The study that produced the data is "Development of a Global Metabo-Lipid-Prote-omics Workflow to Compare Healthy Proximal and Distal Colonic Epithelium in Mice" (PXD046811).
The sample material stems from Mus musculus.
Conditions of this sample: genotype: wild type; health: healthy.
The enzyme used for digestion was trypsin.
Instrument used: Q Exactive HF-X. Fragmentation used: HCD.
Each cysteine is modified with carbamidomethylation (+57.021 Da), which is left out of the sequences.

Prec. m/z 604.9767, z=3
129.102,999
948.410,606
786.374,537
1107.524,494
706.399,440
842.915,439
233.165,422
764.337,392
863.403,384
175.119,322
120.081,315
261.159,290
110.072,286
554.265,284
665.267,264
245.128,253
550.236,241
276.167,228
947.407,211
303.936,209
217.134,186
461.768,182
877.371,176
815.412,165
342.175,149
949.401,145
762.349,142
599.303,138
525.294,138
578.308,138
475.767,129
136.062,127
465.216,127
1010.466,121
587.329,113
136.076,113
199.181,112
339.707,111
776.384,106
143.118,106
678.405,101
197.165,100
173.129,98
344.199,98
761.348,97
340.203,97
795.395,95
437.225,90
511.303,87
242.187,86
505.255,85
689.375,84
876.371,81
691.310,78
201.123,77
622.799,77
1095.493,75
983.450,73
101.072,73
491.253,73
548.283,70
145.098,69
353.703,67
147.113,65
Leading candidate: KLGAQAHPFVVDCSQR, very strong, 99%
Calculated mass: 1811.9101 Da; Bond coverage: 10 of 15; Precursor neutral mass: 1811.908 Da
Peak annotations: 175.119 is y1, 550.236 is y4, 665.267 is y5, 764.337 is y6, 863.403 is y7, 1010.466 is y8, 1107.524 is y9, 554.265 is y9++, 622.799 is y10++, 786.374 is y14++, 842.915 is y15++, 242.187 is b2, 706.399 is b7, 353.703 is b7++, 475.767 is b9++, 525.294 is b10++, 276.167 is b6-H2O++, 689.375 is b7-NH3, 678.405 is a7, 599.303 is p-NH3+++, 217.134 is internal PF-CO, 245.128 is internal PF, 344.199 is internal PFV, 101.072 is imm Q, 110.072 is imm H, 120.081 is imm F